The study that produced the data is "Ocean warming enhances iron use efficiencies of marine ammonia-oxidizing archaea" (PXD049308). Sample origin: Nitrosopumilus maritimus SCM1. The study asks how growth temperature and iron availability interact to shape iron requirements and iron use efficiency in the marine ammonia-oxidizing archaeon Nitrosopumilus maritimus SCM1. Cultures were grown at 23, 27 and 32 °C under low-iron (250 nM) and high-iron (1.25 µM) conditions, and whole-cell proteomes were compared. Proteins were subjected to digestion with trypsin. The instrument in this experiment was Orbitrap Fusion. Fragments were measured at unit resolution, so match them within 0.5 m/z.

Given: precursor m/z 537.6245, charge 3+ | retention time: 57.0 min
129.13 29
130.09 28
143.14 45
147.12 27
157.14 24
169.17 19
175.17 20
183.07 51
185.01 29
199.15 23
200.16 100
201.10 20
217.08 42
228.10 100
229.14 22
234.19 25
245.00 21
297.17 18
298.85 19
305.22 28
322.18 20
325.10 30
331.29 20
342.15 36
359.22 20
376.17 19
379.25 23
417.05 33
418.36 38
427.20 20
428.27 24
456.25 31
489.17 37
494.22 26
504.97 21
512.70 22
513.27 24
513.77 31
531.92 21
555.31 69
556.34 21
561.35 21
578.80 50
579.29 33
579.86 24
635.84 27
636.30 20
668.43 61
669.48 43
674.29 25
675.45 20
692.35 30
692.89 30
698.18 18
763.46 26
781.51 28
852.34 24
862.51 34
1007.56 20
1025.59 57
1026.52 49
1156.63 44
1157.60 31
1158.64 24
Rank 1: GGINLMDEILHLASK (prob. 0.99)
Modified residues: none | Formula: C70H119N19O22S | Calculated mass: 1609.8498 Da | Mass error: +1.2 ppm | Matched intensity: 46% | Cleavages seen: 12 of 14 | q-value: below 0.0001 | From protein: Uncharacterized protein (Nmar_1000, A9A3G4) | Protein's organism: Nitrosopumilus maritimus | Measured neutral mass: 1609.852 Da | Order taken from the database: G1-I3
Ions assigned:
129.13  y1-18
147.12  y1
200.16  a3
228.10  b3
234.19  y2
305.22  y3
342.15  b4
418.36  y4
456.25  y8^2+
513.77  y9^2+
531.92  p-18^3+
555.31  y5
556.34  y5 M+1
578.80  y10^2+
635.84  y11^2+
668.43  y6
692.35  y12^2+
763.46  y7-18
781.51  y7
1007.56  y9-18
1025.59  y9
1156.63  y10
1157.60  y10 M+1